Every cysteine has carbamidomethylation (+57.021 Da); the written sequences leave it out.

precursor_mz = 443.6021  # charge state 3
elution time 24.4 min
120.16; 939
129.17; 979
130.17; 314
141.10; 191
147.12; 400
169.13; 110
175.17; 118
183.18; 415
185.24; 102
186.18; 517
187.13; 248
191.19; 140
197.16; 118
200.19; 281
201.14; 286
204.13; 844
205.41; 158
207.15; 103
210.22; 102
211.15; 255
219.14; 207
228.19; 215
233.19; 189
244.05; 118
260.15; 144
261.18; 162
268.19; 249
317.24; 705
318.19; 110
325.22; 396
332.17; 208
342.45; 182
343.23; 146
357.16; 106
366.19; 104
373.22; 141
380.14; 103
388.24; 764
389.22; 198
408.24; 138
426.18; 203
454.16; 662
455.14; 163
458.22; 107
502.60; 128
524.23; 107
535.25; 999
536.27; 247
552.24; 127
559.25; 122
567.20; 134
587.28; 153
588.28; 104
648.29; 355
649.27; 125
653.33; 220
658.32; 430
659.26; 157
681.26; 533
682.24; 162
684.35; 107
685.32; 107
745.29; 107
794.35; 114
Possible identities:
1. KVPLGGELFALGK (confidence 99%)
Elemental formula: C63H105N15O16; Monoisotopic mass: 1327.7864 Da; Precursor error: -1.4 ppm; Bond coverage: 8 of 12; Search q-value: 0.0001; Protein match: Integrator complex subunit 1 (IntS1, Q9W1C5); Order taken from the database: K1-V2, L4-E7
Fragment assignments:
  535.25 y5+
  129.17 y1-H2O+
  120.16 imm. F
  204.13 y2+
  388.24 y4+
  317.24 y3+
  681.26 b7+
  186.18 y2-H2O+
  147.12 y1+
  325.22 b3+
  648.29 y6+
  200.19 a2+
  211.15 b2-NH3+
  536.27 y5+ M+1
  228.19 b2+
  682.24 b7+ M+1
  649.27 y6+ M+1

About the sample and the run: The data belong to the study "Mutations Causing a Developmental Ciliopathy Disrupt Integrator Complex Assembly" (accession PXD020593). Species in the dataset: Drosophila melanogaster and Homo sapiens. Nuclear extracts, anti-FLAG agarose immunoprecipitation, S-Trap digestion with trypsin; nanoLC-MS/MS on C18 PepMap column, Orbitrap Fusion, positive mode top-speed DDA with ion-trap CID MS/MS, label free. Sample conditions: strain: S2. Digestion was done with trypsin. Spectra from Orbitrap Fusion. Fragments were measured at unit resolution, so match them within 0.5 m/z.